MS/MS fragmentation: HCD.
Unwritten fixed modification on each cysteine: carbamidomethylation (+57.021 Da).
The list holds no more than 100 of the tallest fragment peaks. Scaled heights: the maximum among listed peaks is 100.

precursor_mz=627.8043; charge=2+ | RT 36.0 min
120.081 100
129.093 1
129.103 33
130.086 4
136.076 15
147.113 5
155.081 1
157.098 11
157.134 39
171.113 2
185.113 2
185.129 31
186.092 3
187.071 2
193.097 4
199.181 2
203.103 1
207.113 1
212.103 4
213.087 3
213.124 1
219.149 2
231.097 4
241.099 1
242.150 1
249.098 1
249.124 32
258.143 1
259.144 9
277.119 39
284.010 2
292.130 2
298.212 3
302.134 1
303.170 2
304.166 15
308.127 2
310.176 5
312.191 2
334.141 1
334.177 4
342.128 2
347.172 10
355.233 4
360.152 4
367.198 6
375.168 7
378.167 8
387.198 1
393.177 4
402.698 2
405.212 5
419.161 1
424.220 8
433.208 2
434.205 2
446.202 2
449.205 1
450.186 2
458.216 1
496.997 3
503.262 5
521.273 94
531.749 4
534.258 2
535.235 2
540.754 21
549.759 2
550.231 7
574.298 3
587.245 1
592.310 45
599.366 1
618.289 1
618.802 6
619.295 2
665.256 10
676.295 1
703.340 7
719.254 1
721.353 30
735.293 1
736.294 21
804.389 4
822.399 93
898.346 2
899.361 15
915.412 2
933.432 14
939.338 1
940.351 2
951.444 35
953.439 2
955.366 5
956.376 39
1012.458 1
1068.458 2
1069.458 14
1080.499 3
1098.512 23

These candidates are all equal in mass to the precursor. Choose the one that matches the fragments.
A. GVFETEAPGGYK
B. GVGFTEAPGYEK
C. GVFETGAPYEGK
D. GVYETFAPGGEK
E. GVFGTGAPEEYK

GVFETEAPGGYK, choice A.

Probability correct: 99%
Peak identities: {"imm(F)": 120.081, "a2": 129.103, "y1-NH3": 130.086, "imm(Y)": 136.076, "y1": 147.113, "internal PG": 155.081, "b2": 157.098, "internal ET-CO": 203.103, "internal PGG": 212.103, "internal ET-H2O": 213.087, "internal ET": 231.097, "internal FE-CO": 249.124, "internal FE": 277.119, "internal TEA": 302.134, "b3": 304.166, "y2": 310.176, "y3": 367.198, "internal PGGY": 375.168, "internal FET": 378.167, "y8-H2O^2": 402.698, "a4": 405.212, "y4": 424.220, "b4": 433.208, "y5": 521.273, "b5": 534.258, "y10-H2O^2": 540.754, "y10^2": 549.759, "y6": 592.310, "precursor-H2O^2": 618.802, "precursor-NH3^2": 619.295, "y7-H2O": 703.340, "y7": 721.353, "y8-H2O": 804.389, "y8": 822.399, "y9-H2O": 933.432, "y9": 951.444, "y10-H2O": 1080.499, "y10": 1098.512}